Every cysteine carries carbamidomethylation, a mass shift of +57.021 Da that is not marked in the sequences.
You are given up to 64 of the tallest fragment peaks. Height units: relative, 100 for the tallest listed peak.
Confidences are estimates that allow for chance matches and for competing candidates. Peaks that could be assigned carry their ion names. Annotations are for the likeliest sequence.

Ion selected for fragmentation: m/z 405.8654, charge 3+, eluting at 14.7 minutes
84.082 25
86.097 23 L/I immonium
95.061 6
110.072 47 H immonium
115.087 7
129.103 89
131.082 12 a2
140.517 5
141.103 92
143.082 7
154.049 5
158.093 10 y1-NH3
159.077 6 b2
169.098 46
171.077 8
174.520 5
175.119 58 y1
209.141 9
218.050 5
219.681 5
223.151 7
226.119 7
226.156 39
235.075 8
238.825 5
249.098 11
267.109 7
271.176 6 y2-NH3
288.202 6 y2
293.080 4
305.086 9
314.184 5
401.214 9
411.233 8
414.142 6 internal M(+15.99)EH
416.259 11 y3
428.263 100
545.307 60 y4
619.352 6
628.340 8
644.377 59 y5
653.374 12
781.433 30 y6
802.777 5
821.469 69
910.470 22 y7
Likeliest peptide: ASM(+15.99)EHVEQIR
Assignment confidence: 0.99
Modifications: oxidation on M3
Calculated mass: 1214.5714 Da
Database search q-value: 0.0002

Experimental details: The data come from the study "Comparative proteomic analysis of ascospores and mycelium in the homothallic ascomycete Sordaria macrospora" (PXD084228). Source species: Sordaria macrospora. Sample conditions: genotype: wild type; medium: SWG medium. Digested with trypsin. Instrument: Q Exactive HF, HCD.